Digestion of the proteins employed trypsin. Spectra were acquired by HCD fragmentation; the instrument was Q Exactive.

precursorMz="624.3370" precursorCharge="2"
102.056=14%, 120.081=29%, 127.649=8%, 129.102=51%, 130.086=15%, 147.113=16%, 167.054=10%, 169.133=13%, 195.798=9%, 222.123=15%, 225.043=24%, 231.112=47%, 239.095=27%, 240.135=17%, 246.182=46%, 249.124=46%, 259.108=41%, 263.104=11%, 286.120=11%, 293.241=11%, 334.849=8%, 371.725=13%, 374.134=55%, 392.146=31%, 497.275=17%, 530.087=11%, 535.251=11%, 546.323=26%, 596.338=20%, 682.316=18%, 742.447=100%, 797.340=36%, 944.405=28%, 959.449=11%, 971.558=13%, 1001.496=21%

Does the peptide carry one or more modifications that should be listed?
The answer is no.

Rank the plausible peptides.
DFDKPVGKDVK [confident]

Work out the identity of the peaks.
120.081 -> imm. F, 129.102 -> y1-H2O, 130.086 -> y1-NH3, 147.113 -> y1, 246.182 -> y2, 263.104 -> b2, 371.725 -> y7^2, 497.275 -> int. PVGKD, 546.323 -> y5, 596.338 -> int. PVGKDV, 742.447 -> y7